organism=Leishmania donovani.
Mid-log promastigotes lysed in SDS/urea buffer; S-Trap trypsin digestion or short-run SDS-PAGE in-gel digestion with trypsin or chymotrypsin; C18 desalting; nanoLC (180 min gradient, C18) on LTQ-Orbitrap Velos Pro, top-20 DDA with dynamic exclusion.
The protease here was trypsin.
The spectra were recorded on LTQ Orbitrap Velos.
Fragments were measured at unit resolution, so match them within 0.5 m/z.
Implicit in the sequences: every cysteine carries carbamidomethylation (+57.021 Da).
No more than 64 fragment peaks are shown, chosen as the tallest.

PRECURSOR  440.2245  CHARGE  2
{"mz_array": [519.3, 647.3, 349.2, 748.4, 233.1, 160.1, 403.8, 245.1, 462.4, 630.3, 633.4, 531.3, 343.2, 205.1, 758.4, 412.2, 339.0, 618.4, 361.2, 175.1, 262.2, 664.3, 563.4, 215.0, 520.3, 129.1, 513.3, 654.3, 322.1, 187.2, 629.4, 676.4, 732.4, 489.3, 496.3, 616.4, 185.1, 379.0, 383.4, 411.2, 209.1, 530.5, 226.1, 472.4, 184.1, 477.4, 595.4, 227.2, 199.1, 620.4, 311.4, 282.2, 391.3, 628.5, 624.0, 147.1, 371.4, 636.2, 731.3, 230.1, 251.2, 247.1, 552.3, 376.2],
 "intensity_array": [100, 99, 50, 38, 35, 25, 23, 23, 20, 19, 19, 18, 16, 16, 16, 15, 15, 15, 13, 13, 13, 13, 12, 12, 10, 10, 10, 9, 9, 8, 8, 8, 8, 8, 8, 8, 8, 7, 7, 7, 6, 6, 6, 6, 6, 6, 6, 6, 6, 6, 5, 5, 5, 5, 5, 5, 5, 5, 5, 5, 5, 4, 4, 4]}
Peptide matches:
* MTQGLSSR (about even, 50%)
* MTQGISSR (about even, 50%)
Peak assignments for the leading candidate: 175.1 is y1, 262.2 is y2, 349.2 is y3, 462.4 is y4, 519.3 is y5, 647.3 is y6, 748.4 is y7, 233.1 is b2, 361.2 is b3, 531.3 is b5, 618.4 is b6, 630.3 is y6-NH3, 731.3 is y7-NH3, 215.0 is b2-H2O, 343.2 is b3-H2O, 513.3 is b5-H2O, 205.1 is a2, 520.3 is y5 iso1